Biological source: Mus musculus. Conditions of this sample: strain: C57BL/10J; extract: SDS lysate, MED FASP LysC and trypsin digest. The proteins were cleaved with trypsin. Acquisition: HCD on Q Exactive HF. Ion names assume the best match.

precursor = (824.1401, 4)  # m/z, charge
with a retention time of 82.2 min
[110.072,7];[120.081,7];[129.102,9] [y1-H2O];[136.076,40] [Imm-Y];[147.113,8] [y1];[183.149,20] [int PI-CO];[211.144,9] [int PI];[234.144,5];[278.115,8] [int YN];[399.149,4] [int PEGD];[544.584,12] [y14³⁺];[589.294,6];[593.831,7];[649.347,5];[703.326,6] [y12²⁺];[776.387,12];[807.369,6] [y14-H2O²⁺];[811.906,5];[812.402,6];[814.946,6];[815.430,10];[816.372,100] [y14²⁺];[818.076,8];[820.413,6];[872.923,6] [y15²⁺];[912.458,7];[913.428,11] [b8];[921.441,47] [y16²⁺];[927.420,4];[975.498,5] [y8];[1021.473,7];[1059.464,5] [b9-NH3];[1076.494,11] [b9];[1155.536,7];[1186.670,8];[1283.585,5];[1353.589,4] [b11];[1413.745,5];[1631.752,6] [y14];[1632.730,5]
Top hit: LLNQEEGEYYNVPIPEGDEEGNMELRQK
Match probability: 90%
Mods: none
Chemical formula: C141H217N37O52S
Monoisotopic mass: 3292.5194 Da
Precursor error: +3.6 ppm
Explained intensity: 70%
Source protein: Protein kinase C (Prkca, Q4VA93)
Species: Mus musculus
Observed mass: 3292.531 Da
Stretches of unproven order: L1-E8, Y10-N11, P15-E16, G17-E20, G21-Q27